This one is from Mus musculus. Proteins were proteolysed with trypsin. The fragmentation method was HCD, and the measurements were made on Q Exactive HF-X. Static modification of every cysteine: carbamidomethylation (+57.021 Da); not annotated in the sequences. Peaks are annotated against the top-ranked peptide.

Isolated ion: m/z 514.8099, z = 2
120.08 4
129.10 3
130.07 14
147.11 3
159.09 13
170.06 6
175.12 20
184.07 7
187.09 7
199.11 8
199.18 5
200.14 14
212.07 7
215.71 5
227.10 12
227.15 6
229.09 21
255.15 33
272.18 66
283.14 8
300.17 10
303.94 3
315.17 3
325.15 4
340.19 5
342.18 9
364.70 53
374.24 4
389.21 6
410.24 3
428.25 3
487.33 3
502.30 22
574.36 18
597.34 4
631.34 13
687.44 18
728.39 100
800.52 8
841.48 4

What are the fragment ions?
{"y1": 147.11, "y3": 374.24, "y4": 487.33, "y5": 574.36, "y6": 687.44, "y7": 800.52, "b2": 229.09, "b3": 342.18, "y1-18": 129.10, "b2-17": 212.07, "b3-17": 325.15}

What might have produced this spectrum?
NNLLSLNLK - 99%
Likely also present: WLPELVDR/2 at m/z 514.28, with y1 175.12, b2 300.17, y3 389.21, y4 502.30, y5 631.34, y6 728.39, y7 841.48